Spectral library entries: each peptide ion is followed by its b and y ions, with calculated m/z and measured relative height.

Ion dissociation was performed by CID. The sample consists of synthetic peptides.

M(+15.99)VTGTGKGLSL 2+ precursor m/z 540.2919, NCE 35
219.134	68	y2+
247.111	46	b2+
348.159	22	b3+
389.239	5	y4+
405.180	3	b4+
417.240	5	y9++
431.229	5	b9++
474.745	76	b10++
506.228	16	b5+
517.334	27	y5+
574.356	24	y6+
675.404	11	y7+
691.344	5	b7+
732.425	43	y8+
833.473	100	y9+
861.450	68	b9+
948.482	8	b10+

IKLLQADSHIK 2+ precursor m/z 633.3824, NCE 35
242.186	15	b2+
260.197	7	y2+
300.161	20	y5++
334.229	1	b6++
355.270	20	b3+
397.256	3	y3+
399.709	1	y7++
435.258	2	b8++
456.251	1	y8++
468.354	12	b4+
484.288	40	y4+
503.788	21	b9++
512.793	14	y9++
560.330	21	b10++
576.840	52	y10++
596.413	11	b5+
599.315	14	y5+
667.450	7	b6+
670.352	36	y6+
782.477	39	b7+
798.410	48	y7+
869.509	3	b8+
911.495	55	y8+
1006.568	19	b9+
1024.579	100	y9+
1119.652	25	b10+

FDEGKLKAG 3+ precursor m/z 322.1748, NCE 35
147.076	1	y2+
263.103	8	b2+
275.171	1	y3+
287.190	23	y6++
351.711	15	y7++
388.255	5	y4+
392.145	3	b3+
409.724	100	b7++
573.372	3	y6+

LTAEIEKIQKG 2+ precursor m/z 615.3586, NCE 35
204.134	15	y2+
215.139	9	b2+
286.176	6	b3+
287.190	3	y5++
332.193	6	y3+
351.711	1	y6++
393.224	3	b7++
408.253	6	y7++
415.219	24	b4+
445.277	21	y4+
449.766	4	b8++
472.774	16	y8++
508.293	99	y9++
513.795	12	b9++
528.303	18	b5+
558.817	100	y10++
573.372	51	y5+
577.843	56	b10++
657.345	15	b6+
702.414	56	y6+
785.440	16	b7+
815.499	54	y7+
898.524	31	b8+
944.541	22	y8+
1015.578	38	y9+
1026.583	50	b9+
1116.626	3	y10+

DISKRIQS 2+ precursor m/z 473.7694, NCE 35
229.118	19	b2+
234.108	2	y2+
316.150	8	b3+
347.193	3	y3+
357.219	2	b6++
359.714	100	y6++
416.256	96	y7++
421.248	17	b7++
444.245	2	b4+
503.294	15	y4+
600.346	6	b5+
631.389	15	y5+
713.430	8	b6+
718.421	68	y6+

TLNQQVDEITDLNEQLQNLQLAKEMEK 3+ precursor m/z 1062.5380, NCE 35
407.196	1	y3+
457.241	3	b4+
536.238	2	y4+
545.302	1	y9++
585.299	5	b5+
602.324	2	y10++
664.333	2	y5+
666.353	6	y11++
684.367	5	b6+
722.895	4	y12++
735.371	3	y6+
786.924	4	y13++
799.394	2	b7+
848.455	3	y7+
851.446	6	y14++
908.467	13	y15++
928.437	3	b8+
965.009	12	y16++
976.513	2	y8+
1022.523	20	y17++
1041.521	5	b9+
1073.046	27	y18++
1089.597	1	y9+
1129.589	32	y19++
1142.569	1	b10+
1194.110	20	y20++
1203.640	2	y10+
1251.623	100	y21++
1257.596	2	b11+
1301.157	72	y22++
1331.699	2	y11+
1365.187	36	y23++
1370.680	2	b12+
1429.216	9	y24++
1444.783	2	y12+
1455.729	1	b25++
1486.238	24	y25++